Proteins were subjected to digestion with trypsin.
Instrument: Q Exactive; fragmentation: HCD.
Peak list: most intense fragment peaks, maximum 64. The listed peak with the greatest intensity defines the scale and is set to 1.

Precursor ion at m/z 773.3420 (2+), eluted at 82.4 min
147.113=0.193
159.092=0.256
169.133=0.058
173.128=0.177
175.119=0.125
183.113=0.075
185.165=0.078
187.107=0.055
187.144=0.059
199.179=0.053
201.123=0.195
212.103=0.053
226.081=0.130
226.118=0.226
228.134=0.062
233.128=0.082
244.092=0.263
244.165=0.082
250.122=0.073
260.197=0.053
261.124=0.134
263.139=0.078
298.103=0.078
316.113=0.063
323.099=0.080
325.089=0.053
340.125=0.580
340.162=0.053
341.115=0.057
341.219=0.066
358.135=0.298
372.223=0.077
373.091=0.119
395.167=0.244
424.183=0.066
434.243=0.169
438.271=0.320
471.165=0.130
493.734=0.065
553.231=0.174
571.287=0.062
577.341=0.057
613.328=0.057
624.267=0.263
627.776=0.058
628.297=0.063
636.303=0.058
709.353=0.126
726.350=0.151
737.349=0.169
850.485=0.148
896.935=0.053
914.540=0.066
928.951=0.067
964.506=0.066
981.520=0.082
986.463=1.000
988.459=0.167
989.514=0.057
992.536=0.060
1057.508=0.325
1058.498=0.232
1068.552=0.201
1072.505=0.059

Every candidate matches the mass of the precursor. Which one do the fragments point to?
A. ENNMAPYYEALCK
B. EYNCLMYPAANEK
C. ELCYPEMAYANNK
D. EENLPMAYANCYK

Candidate A. Matches (b and y ions) = 9 for A, 1 for B, 1 for C and 1 for D.

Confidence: very high
Interpreted peaks:
y1 147.113
y2 250.122
y4 434.243
y6 726.350
y8 986.463
y8++ 493.734
y9 1057.508
b2 244.092
b3 358.135
b2-H2O 226.081
b3-H2O 340.125
b4-H2O 471.165
int PYY 424.183
int PYYE 553.231
int PYYEA 624.267
int PYYEAL 737.349